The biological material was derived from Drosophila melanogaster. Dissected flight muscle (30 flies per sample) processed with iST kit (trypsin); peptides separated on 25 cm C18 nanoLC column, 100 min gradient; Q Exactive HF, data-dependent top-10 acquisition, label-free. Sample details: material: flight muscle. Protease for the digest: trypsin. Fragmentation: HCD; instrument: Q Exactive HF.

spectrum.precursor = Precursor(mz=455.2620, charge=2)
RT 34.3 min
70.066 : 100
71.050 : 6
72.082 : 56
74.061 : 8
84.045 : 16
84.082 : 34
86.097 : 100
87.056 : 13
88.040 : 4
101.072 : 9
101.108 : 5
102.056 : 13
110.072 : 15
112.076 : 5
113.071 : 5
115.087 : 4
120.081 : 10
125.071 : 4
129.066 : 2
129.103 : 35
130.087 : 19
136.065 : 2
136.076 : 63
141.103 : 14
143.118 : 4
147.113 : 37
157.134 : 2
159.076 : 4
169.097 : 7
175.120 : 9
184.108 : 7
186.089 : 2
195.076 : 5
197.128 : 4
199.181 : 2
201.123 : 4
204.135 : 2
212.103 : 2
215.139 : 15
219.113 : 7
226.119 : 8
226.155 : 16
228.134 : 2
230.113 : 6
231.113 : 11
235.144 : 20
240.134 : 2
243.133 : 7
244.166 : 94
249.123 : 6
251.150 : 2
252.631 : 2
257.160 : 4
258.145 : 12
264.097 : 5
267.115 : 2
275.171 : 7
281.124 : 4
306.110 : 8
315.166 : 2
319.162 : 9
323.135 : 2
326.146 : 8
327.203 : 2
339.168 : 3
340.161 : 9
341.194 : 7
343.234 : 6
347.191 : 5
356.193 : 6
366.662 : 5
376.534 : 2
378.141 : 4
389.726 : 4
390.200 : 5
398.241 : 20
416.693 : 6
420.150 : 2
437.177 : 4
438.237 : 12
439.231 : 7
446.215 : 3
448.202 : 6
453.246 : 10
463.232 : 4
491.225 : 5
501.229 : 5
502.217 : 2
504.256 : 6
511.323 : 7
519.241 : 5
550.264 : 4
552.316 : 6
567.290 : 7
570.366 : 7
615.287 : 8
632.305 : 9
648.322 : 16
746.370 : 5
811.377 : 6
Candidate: NPQNLVPK
Assignment confidence: 0.99
Molecular formula: C40H68N12O12
Monoisotopic mass: 908.5080 Da
Error: +1.6 ppm
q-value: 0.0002
Measured neutral mass: 908.509 Da
Residues the ladder does not order: N4-L5
Matched peaks: 70.066 is P immonium | 72.082 is V immonium | 84.045 is Q-NH3 immonium | 84.082 is K-NH3 immonium | 86.097 is L/I immonium | 87.056 is a1+ | 101.072 is Q immonium | 101.108 is K immonium | 129.103 is y1-H2O+ | 130.087 is y1-NH3+ | 147.113 is y1+ | 184.108 is a2+ | 195.076 is b2-NH3+ | 197.128 is int VP | 212.103 is b2+ | 226.119 is int PQ | 226.155 is y2-H2O+ | 228.134 is int NL | 244.166 is y2+ | 323.135 is b3-NH3+ | 327.203 is int NLV | 340.161 is b3+ | 343.234 is y3+ | 356.193 is int QNL | 389.726 is y7-NH3++ | 398.241 is y7++ | 437.177 is b4-NH3+ | 453.246 is int PQNL | 550.264 is b5-NH3+ | 552.316 is int PQNLV | 567.290 is b5+ | 570.366 is y5+